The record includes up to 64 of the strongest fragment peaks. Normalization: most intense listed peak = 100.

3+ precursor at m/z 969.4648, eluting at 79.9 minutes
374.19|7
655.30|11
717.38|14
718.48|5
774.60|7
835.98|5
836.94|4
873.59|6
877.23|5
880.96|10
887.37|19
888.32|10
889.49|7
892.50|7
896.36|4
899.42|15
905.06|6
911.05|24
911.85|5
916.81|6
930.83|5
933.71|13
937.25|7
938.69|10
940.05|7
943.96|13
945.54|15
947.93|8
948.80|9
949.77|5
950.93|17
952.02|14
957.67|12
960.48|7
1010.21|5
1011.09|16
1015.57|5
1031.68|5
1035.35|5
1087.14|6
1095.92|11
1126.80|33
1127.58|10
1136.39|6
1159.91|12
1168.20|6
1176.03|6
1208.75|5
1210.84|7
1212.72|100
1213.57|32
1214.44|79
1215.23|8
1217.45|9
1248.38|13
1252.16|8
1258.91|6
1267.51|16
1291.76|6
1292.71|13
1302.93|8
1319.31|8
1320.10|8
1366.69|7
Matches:
  [+57.0215]-VDKGVVPLFGSEDEC[+57.0215]TTQGLDDLAQR: less likely, 30%
Precursor neutral mass: 2905.373 Da
Annotated peaks: 374.19 = y3+; 655.30 = b6+; 717.38 = y6+; 718.48 = y6+ iso1; 887.37 = y8+; 888.32 = y8+ iso1; 947.93 = y17++; 1015.57 = y9+; 1095.92 = b20++; 1126.80 = y20++; 1176.03 = y21++; 1217.45 = y11+; 1267.51 = b12-H2O+ or b23++; 1302.93 = b24++

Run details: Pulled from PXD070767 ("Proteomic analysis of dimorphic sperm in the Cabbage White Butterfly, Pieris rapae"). The sample originates from Pieris rapae rapae. The study characterizes the sperm proteome of the Cabbage White butterfly, comparing fertilizing eupyrene sperm with anucleate apyrene sperm. Sperm morphs were separated by panning from wild-caught adult males, pooled three males per biological replicate (six per morph), and analyzed label-free with technical replicates. The sample: health: wild-caught adult male. Digestion of the proteins employed trypsin. MS2 spectra: CID, acquired on Orbitrap Fusion Lumos. Fragment m/z values are accurate only to about 0.5.